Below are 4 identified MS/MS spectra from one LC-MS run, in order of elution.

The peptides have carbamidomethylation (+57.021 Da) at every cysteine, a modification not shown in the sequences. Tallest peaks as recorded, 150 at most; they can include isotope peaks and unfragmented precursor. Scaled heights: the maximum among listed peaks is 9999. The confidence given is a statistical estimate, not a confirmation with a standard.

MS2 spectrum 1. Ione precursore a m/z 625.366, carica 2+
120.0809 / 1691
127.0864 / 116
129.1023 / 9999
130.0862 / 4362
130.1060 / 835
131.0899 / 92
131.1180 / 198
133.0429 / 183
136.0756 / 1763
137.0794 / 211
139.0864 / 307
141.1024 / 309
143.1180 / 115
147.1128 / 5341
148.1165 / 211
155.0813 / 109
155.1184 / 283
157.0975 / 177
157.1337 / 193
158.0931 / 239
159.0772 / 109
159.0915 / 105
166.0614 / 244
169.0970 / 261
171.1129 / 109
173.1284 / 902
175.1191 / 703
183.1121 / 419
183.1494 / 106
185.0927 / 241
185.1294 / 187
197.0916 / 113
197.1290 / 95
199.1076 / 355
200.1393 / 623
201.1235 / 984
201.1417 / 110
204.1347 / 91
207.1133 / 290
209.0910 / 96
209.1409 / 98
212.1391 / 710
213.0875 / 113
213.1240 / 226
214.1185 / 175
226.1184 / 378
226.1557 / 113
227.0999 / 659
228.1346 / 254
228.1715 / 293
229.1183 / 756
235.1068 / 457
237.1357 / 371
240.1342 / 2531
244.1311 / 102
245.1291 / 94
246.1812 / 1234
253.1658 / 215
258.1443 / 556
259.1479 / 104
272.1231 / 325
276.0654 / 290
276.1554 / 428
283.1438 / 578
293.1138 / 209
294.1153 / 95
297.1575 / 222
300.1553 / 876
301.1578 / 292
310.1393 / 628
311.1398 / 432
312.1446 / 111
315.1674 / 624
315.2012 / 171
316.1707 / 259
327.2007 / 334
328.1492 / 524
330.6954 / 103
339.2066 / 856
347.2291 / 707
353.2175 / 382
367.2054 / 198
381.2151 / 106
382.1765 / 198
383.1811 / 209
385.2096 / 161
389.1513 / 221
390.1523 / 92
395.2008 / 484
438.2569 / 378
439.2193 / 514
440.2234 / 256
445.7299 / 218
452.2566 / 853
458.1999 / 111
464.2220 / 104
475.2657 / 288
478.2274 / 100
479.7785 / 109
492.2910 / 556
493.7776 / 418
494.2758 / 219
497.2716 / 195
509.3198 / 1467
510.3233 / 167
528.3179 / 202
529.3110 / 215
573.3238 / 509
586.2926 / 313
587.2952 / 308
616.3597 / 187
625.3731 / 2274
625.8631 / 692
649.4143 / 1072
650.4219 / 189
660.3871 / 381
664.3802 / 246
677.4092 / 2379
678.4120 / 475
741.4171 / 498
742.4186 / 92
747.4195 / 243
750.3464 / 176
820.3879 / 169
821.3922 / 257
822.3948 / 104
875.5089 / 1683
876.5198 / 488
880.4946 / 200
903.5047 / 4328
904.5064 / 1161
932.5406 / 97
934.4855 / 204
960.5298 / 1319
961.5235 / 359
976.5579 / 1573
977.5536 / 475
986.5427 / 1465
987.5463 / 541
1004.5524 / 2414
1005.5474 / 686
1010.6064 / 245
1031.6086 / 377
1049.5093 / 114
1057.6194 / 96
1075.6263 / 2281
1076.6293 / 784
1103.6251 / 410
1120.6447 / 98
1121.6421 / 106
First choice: [Delta:H(2)C(2)]-VNIRPAPETVK
ID confidence: 90%
PTMs: an acetaldehyde adduct on the N-terminus
Measured neutral mass: 1248.717 Da
Residues whose order the peaks leave open: V1-N2, P5-A6, P7-E8
Ion assignments: 147.1128: y1, 246.1812: y2, 347.2291: y3, 573.3238: y5, 741.4171: y7, 1010.6064: y9, 240.1342: b2, 353.2175: b3, 509.3198: b4, 677.4092: b6, 339.2066: b6++, 903.5047: b8, 452.2566: b8++, 1004.5524: b9, 1103.6251: b10, 129.1023: y1-H2O, 130.0862: y1-NH3, 228.1715: y2-H2O, 880.4946: y8-NH3, 492.2910: b4-NH3, 660.3871: b6-NH3, 330.6954: b6-NH3++, 986.5427: b9-H2O, 493.7776: b9-H2O++, 212.1391: a2, 649.4143: a6, 875.5089: a8, 976.5579: a9, 1075.6263: a10, 616.3597: p-H2O++, 141.1024: int PA-CO, 169.0970: int PA, 173.1284: int TV-CO, 183.1121: int TV-H2O, 200.1393: int NI-CO, 201.1235: int TV, 228.1346: int NI, 310.1393: int PET-H2O, 328.1492: int PET, 130.1060: y1-H2O iso1, 131.0899: y1-NH3 iso1, 148.1165: y1 iso1, 201.1417: int NI-CO iso1, 494.2758: b9-H2O++ iso1, 510.3233: b4 iso1, 650.4219: a6 iso1, 678.4120: b6 iso1, 742.4186: y7 iso1, 876.5198: a8 iso1, 904.5064: b8 iso1, 977.5536: a9 iso1, 987.5463: b9-H2O iso1, 1005.5474: b9 iso1, 1076.6293: a10 iso1

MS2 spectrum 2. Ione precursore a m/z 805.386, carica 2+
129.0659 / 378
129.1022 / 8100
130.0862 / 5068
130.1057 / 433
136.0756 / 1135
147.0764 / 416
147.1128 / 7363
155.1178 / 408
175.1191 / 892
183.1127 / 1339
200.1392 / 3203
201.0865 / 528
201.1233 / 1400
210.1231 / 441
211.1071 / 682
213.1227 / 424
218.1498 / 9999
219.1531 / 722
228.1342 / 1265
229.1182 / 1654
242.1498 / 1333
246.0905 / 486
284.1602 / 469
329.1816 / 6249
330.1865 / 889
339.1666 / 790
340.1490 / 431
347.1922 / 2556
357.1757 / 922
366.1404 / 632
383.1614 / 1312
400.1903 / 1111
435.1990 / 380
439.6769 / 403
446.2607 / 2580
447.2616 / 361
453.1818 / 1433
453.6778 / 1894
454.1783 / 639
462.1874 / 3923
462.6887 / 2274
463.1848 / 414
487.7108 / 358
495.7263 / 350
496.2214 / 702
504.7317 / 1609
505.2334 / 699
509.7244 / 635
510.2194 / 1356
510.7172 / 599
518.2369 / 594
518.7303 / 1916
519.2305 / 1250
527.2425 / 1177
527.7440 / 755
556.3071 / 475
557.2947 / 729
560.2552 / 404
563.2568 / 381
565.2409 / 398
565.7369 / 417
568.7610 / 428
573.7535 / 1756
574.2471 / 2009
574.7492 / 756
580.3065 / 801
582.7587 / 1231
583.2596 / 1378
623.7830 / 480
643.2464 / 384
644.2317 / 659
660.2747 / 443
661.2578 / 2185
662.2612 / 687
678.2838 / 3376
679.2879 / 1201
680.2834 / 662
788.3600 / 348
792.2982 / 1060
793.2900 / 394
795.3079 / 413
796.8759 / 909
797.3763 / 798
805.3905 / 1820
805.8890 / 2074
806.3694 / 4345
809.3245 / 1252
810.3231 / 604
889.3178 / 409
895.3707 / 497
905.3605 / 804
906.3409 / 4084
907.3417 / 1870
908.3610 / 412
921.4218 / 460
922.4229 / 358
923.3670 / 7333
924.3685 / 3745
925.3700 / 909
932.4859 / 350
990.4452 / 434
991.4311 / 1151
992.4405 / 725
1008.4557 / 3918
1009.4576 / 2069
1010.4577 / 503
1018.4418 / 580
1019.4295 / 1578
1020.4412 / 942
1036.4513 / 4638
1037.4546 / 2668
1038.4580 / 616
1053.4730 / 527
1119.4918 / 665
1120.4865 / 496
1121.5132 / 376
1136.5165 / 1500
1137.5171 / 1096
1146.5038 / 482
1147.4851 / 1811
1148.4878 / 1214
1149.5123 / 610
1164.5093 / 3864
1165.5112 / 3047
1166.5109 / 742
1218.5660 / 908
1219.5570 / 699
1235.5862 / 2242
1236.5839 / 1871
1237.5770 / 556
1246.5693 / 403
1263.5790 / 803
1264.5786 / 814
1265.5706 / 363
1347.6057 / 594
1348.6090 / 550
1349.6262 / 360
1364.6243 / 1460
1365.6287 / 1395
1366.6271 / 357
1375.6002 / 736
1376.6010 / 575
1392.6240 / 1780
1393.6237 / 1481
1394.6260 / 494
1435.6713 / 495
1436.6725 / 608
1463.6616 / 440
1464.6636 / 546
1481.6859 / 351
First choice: QN[Deamidated]RYDMNIQVEAK
ID confidence: 98%
PTMs: deamidation on N2
Measured neutral mass: 1608.757 Da
Residues whose order the peaks leave open: Q1-R3
Ion assignments: 147.1128: y1, 218.1498: y2, 347.1922: y3, 446.2607: y4, 932.4859: y8, 400.1903: b3, 563.2568: b4, 678.2838: b5, 809.3245: b6, 923.3670: b7, 462.1874: b7++, 1036.4513: b8, 518.7303: b8++, 1164.5093: b9, 582.7587: b9++, 1263.5790: b10, 1392.6240: b11, 1463.6616: b12, 129.1022: y1-H2O, 130.0862: y1-NH3, 200.1392: y2-H2O, 201.1233: y2-NH3, 329.1816: y3-H2O, 556.3071: y5-H2O, 557.2947: y5-NH3, 660.2747: b5-H2O, 661.2578: b5-NH3, 792.2982: b6-NH3, 905.3605: b7-H2O, 906.3409: b7-NH3, 453.1818: b7-H2O++, 453.6778: b7-NH3++, 1018.4418: b8-H2O, 1019.4295: b8-NH3, 509.7244: b8-H2O++, 510.2194: b8-NH3++, 1146.5038: b9-H2O, 1147.4851: b9-NH3, 573.7535: b9-H2O++, 574.2471: b9-NH3++, 623.7830: b10-NH3++, 1375.6002: b11-NH3, 895.3707: a7, 1008.4557: a8, 1136.5165: a9, 1235.5862: a10, 1364.6243: a11, 1435.6713: a12, 796.8759: p-NH3++, 805.3905: p++, 201.0865: int EA, 211.1071: int VE-H2O, 228.1342: int NI, 229.1182: int VE, 242.1498: int IQ, 246.0905: int MN, 339.1666: int QVE-H2O, 357.1757: int QVE, 435.1990: int N[Deamidated]RY, 136.0756: Y immonium, 130.1057: y1-H2O iso1, 219.1531: y2 iso1, 330.1865: y3-H2O iso1, 447.2616: y4 iso1, 454.1783: b7-NH3++ iso1, 462.6887: b7++ iso1, 510.7172: b8-NH3++ iso1, 519.2305: b8++ iso1, 574.7492: b9-NH3++ iso1, 583.2596: b9++ iso1, 662.2612: b5-NH3 iso1, 679.2879: b5 iso1, 797.3763: p-NH3++ iso1, 805.8890: p++ iso1, 810.3231: b6 iso1, 907.3417: b7-NH3 iso1, 924.3685: b7 iso1, 925.3700: b7 iso2, 1009.4576: a8 iso1, 1010.4577: a8 iso2, 1020.4412: b8-NH3 iso1, 1037.4546: b8 iso1, 1038.4580: b8 iso2, 1137.5171: a9 iso1, 1148.4878: b9-NH3 iso1, 1165.5112: b9 iso1, 1166.5109: b9 iso2, 1236.5839: a10 iso1, 1237.5770: a10 iso2, 1264.5786: b10 iso1, 1365.6287: a11 iso1, 1366.6271: a11 iso2, 1376.6010: b11-NH3 iso1, 1393.6237: b11 iso1, 1394.6260: b11 iso2, 1436.6725: a12 iso1, 1464.6636: b12 iso1

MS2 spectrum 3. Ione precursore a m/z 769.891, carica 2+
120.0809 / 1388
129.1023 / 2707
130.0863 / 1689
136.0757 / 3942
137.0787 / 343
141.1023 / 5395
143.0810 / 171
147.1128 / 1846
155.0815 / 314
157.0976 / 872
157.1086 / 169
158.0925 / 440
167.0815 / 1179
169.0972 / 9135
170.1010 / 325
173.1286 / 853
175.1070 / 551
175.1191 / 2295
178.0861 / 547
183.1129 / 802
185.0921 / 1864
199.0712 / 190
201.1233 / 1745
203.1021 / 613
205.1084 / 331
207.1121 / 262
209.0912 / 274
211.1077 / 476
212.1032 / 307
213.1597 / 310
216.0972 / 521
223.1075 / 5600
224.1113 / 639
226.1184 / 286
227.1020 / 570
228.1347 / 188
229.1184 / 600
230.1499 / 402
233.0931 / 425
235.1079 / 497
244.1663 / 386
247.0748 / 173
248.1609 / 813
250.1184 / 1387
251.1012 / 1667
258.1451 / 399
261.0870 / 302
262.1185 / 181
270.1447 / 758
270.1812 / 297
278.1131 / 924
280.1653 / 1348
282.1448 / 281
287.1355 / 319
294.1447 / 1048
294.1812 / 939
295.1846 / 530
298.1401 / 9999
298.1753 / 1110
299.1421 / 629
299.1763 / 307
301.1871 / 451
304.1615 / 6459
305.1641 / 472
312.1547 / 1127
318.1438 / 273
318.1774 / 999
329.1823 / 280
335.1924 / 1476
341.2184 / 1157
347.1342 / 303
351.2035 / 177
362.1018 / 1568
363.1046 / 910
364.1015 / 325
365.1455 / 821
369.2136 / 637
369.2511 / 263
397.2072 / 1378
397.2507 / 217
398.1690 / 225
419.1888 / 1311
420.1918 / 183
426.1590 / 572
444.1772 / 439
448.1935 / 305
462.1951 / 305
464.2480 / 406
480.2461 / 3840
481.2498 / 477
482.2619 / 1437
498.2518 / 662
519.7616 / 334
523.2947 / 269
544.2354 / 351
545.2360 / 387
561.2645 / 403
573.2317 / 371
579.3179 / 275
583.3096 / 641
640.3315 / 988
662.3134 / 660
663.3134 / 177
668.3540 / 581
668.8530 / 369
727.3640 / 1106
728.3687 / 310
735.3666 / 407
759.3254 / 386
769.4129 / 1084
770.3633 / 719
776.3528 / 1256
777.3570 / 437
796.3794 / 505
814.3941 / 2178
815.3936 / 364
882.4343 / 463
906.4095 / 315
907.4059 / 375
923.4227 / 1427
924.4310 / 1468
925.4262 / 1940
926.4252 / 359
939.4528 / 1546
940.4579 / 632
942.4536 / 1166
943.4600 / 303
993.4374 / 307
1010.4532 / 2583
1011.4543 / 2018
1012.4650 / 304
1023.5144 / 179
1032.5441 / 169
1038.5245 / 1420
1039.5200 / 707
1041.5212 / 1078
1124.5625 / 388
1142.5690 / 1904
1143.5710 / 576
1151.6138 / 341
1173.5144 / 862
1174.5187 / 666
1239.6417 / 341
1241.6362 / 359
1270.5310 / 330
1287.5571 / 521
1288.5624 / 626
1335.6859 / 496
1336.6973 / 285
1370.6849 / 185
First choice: [Delta:H(2)C(2)]-AAEVTVQSSGTFSTK
ID confidence: 90%
PTMs: an acetaldehyde adduct on the N-terminus
Measured neutral mass: 1537.767 Da
Residues whose order the peaks leave open: A1-A2
Ion assignments: 147.1128: y1, 248.1609: y2, 335.1924: y3, 482.2619: y4, 583.3096: y5, 640.3315: y6, 727.3640: y7, 814.3941: y8, 942.4536: y9, 1041.5212: y10, 1142.5690: y11, 1241.6362: y12, 1370.6849: y13, 169.0972: b2, 298.1401: b3, 397.2072: b4, 498.2518: b5, 129.1023: y1-H2O, 130.0863: y1-NH3, 230.1499: y2-H2O, 464.2480: y4-H2O, 796.3794: y8-H2O, 925.4262: y9-NH3, 1023.5144: y10-H2O, 1124.5625: y11-H2O, 480.2461: b5-H2O, 579.3179: b6-H2O, 141.1023: a2, 270.1447: a3, 369.2136: a4, 173.1286: int VT-CO, 183.1129: int VT-H2O, 201.1233: int VT, 207.1121: int FS-CO, 211.1077: int EV-H2O, 216.0972: int QS, 228.1347: int VQ, 229.1184: int EV, 235.1079: int FS, 329.1823: int TVQ, 120.0809: F immonium, 170.1010: b2 iso1, 299.1421: b3 iso1, 481.2498: b5-H2O iso1, 728.3687: y7 iso1, 815.3936: y8 iso1, 926.4252: y9-NH3 iso1, 943.4600: y9 iso1, 1143.5710: y11 iso1

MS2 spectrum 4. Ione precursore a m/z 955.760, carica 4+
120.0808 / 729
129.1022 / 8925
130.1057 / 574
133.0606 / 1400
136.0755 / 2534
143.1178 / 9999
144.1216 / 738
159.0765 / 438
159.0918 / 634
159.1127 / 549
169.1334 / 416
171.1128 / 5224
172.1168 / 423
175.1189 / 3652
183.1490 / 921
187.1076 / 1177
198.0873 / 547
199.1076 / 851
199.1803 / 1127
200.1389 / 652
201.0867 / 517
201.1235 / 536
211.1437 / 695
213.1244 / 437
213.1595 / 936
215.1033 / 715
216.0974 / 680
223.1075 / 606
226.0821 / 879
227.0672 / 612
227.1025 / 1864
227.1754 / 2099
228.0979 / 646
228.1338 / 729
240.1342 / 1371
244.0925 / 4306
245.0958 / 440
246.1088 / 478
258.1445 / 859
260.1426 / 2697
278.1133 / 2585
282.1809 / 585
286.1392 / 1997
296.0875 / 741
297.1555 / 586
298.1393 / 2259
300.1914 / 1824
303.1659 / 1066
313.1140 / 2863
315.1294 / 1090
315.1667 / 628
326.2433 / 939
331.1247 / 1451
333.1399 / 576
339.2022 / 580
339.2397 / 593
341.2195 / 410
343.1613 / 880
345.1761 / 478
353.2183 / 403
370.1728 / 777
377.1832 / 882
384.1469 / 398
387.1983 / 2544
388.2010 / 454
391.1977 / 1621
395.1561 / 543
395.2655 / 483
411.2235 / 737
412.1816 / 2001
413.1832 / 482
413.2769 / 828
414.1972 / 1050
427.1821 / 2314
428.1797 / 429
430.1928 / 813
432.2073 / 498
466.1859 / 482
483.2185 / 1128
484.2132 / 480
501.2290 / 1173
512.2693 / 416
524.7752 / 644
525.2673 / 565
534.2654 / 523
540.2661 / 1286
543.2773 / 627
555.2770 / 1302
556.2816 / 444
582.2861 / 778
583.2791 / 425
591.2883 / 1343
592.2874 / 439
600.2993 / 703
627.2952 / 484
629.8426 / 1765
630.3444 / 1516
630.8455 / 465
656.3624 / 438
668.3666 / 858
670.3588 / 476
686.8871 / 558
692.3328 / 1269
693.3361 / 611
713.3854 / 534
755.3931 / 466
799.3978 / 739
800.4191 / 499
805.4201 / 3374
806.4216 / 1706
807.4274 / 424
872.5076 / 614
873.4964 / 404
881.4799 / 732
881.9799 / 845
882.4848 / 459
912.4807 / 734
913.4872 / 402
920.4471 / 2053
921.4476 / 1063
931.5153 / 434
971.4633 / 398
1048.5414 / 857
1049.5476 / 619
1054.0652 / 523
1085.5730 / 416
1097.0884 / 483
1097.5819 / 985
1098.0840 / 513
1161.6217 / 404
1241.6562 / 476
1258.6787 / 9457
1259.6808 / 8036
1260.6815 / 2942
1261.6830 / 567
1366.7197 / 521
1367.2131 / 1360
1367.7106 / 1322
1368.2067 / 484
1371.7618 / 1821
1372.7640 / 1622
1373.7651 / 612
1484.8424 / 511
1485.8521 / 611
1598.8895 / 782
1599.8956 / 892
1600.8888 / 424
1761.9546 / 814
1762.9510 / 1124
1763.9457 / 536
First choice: AVDQSVLLMKPEAELSSSAVYNLLPLKDLTGFPDR at M+3
ID confidence: 99%
PTMs: none
Measured neutral mass: 3819.011 Da (M+3 peak)
Residues whose order the peaks leave open: A1-V2, L8-K10, P11-L15, S16-V20, P33-D34
Ion assignments: 175.1189: y1, 387.1983: y3, 534.2654: y4, 591.2883: y5, 692.3328: y6, 805.4201: y7, 920.4471: y8, 1048.5414: y9, 524.7752: y9++, 1161.6217: y10, 1258.6787: y11, 629.8426: y11++, 1371.7618: y12, 1484.8424: y13, 1598.8895: y14, 1761.9546: y15, 881.4799: y15++, 1097.0884: y20++, 1366.7197: y25++, 912.4807: y33++++, 171.1128: b2, 286.1392: b3, 414.1972: b4, 501.2290: b5, 600.2993: b6, 713.3854: b7, 370.1728: y3-NH3, 1241.6562: y11-NH3, 483.2185: b5-H2O, 582.2861: b6-H2O, 143.1178: a2, 258.1445: a3, 159.0765: int SA, 159.1127: int SV-CO, 183.1490: int LP-CO, 187.1076: int SV, 198.0873: int QS-H2O, 199.1076: int PE-CO, 199.1803: int LL-CO, 200.1389: int NL-CO, 201.0867: int EA, 201.1235: int LS, 211.1437: int LP, 213.1595: int VL, 215.1033: int VD, 216.0974: int QS, 227.1025: int PE, 227.1754: int LL, 228.0979: int SSA-H2O, 228.1338: int NL, 244.0925: int DQ, 246.1088: int SSA, 260.1426: int MK, 278.1133: int YN, 282.1809: int SVL-H2O, 297.1555: int QSV-H2O, 298.1393: int PEA, 300.1914: int SVL, 313.1140: int DQS-H2O, 315.1667: int QSV, 326.2433: int VLL, 331.1247: int DQS, 333.1399: int SSSA, 339.2397: int PLK, 341.2195: int NLL, 343.1613: int VDQ, 345.1761: int SSAV, 377.1832: int VYN, 391.1977: int YNL, 413.2769: int SVLL, 427.1821: int PEAE, 430.1928: int VDQS, 540.2661: int PEAEL, 627.2952: int PEAELS, 120.0808: F immonium, 136.0755: Y immonium, 144.1216: a2 iso1, 172.1168: b2 iso1, 245.0958: int DQ iso1, 388.2010: y3 iso1, 592.2874: y5 iso1, 630.3444: y11++ iso1, 630.8455: y11++ iso2, 693.3361: y6 iso1, 806.4216: y7 iso1, 807.4274: y7 iso2, 881.9799: y15++ iso1, 882.4848: y15++ iso2, 921.4476: y8 iso1, 1049.5476: y9 iso1, 1097.5819: y20++ iso1, 1098.0840: y20++ iso2, 1259.6808: y11 iso1, 1260.6815: y11 iso2, 1261.6830: y11 iso3, 1367.2131: y25++ iso1, 1367.7106: y25++ iso2, 1368.2067: y25++ iso3, 1372.7640: y12 iso1, 1373.7651: y12 iso2, 1485.8521: y13 iso1, 1599.8956: y14 iso1, 1600.8888: y14 iso2, 1762.9510: y15 iso1, 1763.9457: y15 iso2

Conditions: Digestion: trypsin. MS used: Q Exactive.